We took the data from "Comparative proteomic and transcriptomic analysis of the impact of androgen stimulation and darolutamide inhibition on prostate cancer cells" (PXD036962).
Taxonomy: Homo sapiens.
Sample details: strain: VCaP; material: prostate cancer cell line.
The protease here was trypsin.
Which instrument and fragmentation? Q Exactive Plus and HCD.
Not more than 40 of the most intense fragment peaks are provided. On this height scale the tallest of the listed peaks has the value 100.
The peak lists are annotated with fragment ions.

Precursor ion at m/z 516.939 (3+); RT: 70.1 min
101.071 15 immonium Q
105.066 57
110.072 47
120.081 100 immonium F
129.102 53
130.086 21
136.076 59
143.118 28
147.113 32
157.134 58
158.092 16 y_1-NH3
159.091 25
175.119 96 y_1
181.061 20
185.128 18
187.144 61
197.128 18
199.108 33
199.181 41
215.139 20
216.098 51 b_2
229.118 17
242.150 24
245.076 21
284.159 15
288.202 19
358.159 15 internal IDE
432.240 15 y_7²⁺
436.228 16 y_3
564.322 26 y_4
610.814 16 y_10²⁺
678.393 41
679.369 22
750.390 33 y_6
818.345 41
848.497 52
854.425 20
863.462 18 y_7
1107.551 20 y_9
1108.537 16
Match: SQLIDELADKFNR
ID confidence: 99%
Modified residues: none
Calculated monoisotopic mass: 1547.7944 Da
Matched intensity: 33%
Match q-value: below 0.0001
Protein match: Cohesin subunit SA-2 (STAG2, Q8N3U4)
Position in protein: 655-667
Protein's organism: Homo sapiens
Measured neutral mass: 1547.795 Da
Stretches of unproven order: S1-Q2, D5-E6, A8-D9, F11-N12